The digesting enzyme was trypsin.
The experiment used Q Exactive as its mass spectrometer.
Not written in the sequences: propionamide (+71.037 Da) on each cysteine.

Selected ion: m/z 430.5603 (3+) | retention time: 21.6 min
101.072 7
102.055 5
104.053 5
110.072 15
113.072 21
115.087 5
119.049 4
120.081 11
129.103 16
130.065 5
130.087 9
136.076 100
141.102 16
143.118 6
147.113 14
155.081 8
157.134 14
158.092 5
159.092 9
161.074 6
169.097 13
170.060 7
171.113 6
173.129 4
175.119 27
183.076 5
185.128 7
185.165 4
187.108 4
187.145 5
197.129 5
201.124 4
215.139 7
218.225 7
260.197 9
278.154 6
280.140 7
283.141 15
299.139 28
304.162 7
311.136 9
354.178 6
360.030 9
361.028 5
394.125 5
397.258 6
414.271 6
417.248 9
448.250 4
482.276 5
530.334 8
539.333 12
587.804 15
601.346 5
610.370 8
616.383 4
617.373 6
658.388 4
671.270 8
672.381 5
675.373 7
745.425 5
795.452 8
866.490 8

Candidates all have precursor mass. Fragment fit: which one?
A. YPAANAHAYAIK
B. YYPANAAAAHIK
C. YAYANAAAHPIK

Result: B, YYPANAAAAHIK.

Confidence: 0.99
Marked peaks:
136.076: imm Y
299.139: a2
129.103: y1-18
283.141: internal-PAN
110.072: imm H
147.113: y1
539.333: y5
260.197: y2
130.087: y1-17
795.452: y8
610.370: y6
866.490: y9
280.140: internal-AAH
354.178: internal-PANA
397.258: y3
482.276: y10^2